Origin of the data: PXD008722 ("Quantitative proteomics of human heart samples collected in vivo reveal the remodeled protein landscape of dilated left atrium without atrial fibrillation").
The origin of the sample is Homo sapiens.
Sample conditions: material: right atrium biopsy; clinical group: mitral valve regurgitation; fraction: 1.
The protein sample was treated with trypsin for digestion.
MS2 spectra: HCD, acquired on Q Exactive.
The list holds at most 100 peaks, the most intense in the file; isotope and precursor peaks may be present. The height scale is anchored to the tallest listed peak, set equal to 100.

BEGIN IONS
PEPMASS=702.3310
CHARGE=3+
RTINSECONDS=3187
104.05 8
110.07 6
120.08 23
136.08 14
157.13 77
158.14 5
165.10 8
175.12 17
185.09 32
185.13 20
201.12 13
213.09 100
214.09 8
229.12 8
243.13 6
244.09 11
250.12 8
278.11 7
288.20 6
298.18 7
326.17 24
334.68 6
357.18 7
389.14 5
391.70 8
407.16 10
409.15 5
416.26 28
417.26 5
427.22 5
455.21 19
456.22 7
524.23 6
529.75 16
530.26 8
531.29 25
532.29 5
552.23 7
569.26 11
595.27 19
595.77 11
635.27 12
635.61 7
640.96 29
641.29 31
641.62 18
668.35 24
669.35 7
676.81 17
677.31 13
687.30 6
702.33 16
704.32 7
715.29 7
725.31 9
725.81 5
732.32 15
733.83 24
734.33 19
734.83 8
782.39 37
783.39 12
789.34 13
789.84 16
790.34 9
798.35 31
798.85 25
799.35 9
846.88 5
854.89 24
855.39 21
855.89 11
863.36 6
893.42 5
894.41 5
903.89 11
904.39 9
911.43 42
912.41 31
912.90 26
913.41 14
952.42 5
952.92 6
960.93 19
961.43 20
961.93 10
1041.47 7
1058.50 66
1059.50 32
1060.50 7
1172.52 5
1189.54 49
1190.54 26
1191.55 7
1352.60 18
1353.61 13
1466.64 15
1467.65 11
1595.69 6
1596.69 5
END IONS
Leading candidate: ALPDIENYMFENHDQLR
Conf.: very high
Other candidates: nothing close
Modified residues: none | Molecular formula: C92H137N25O30S | Calculated monoisotopic mass: 2103.9684 Da | Mass error: +1.3 ppm | Intensity explained: 95% | Backbone bonds with an ion: 15 of 16 | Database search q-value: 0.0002 | Species: Homo sapiens | Neutral mass: 2103.971 Da | Order not fixed by the main ion series: A1-L2
What each peak is:
104.05: imm. M
110.07: imm. H
120.08: imm. F
136.08: imm. Y
157.13: a2
158.14: a2 13C
175.12: y1
185.09: int. PD-CO
185.13: b2
201.12: int. DI-CO
213.09: int. PD
214.09: int. PD 13C
229.12: int. DI
243.13: int. IE
244.09: int. EN
250.12: int. NY-CO
278.11: int. NY
288.20: y2
326.17: int. LPD
334.68: y5++
357.18: int. IEN
389.14: int. ENY-H2O
391.70: y6++
407.16: int. ENY
409.15: int. NYM
416.26: y3
417.26: y3 13C
455.21: int. PDIE
456.22: int. PDIE 13C
529.75: y8++
530.26: y8++ 13C
531.29: y4
532.29: y4 13C
569.26: int. PDIEN
595.27: y9++
595.77: y9++ 13C
640.96: y15+++
641.29: y15+++ 13C
641.62: y15+++ 13C2
668.35: y5
669.35: y5 13C
676.81: y10++
677.31: y10++ 13C
702.33: p+++
725.31: y11-NH3++
725.81: y11-NH3++ 13C
732.32: int. PDIENY
733.83: y11++
734.33: y11++ 13C
734.83: y11++ 13C2
782.39: y6
783.39: y6 13C
789.34: y12-H2O++
789.84: y12-NH3++
790.34: y12-NH3++ 13C
798.35: y12++
798.85: y12++ 13C
799.35: y12++ 13C2
854.89: y13++
855.39: y13++ 13C
855.89: y13++ 13C2
893.42: y7-H2O
894.41: y7-NH3
903.89: y14-NH3++
904.39: y14-NH3++ 13C
911.43: y7
912.41: y14++
912.90: y14++ 13C
913.41: y14++ 13C2
952.42: y15-NH3++
952.92: y15-NH3++ 13C
960.93: y15++
961.43: y15++ 13C
961.93: y15++ 13C2
1041.47: y8-NH3
1058.50: y8
1059.50: y8 13C
1060.50: y8 13C2
1172.52: y9-NH3
1189.54: y9
1190.54: y9 13C
1191.55: y9 13C2
1352.60: y10
1353.61: y10 13C
1466.64: y11
1467.65: y11 13C
1595.69: y12
1596.69: y12 13C